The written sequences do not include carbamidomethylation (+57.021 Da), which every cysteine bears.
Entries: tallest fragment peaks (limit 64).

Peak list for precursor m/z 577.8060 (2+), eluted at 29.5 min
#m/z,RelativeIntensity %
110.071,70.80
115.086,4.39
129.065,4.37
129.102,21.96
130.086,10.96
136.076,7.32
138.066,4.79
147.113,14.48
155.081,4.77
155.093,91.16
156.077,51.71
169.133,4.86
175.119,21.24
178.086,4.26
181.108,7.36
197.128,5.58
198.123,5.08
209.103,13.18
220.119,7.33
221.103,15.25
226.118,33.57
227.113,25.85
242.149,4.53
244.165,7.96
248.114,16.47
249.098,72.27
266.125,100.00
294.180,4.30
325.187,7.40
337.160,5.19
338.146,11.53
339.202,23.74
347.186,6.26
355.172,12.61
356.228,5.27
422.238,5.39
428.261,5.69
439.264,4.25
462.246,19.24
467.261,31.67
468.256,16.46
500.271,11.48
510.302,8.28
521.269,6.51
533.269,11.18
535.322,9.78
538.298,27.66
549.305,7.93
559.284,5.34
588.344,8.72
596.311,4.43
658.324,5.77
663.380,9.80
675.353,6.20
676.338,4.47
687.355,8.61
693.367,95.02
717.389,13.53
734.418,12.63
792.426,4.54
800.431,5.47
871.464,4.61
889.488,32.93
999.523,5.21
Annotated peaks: imm H 110.07, y_1-H2O 138.07, y_1 156.08, internal PV-CO 169.13, internal PV 197.13, internal QP-CO 198.12, y_2-H2O 209.10, internal QP 226.12, y_2 227.11, internal QL 242.15, b_2-H2O 248.11, b_2-NH3 249.10, b_2 266.13, internal PVP 294.18, internal QPV 325.19, y_3-H2O 337.16, y_3-NH3 338.15, internal PQL 339.20, y_6^2+ 347.19, y_3 355.17, internal QPVP 422.24, b_4 462.25, internal PQLQ 467.26, y_4 468.26, b_9^2+ 500.27, internal PVPQL 535.32, internal PQLQA 538.30, y_5 596.31, internal PVPQLQ 663.38, y_6-NH3 676.34, b_6 687.36, y_6 693.37, y_8 889.49
First choice: HQPVPQLQAH
Confidence in the match: 0.99
Molecular formula: C51H79N17O14
Error: -1.6 ppm
Intensity explained: 69%
Bond coverage: 7 of 9
Measured neutral mass: 1153.597 Da

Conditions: In terms of species, the sample is from Homo sapiens. The fragmentation method was HCD.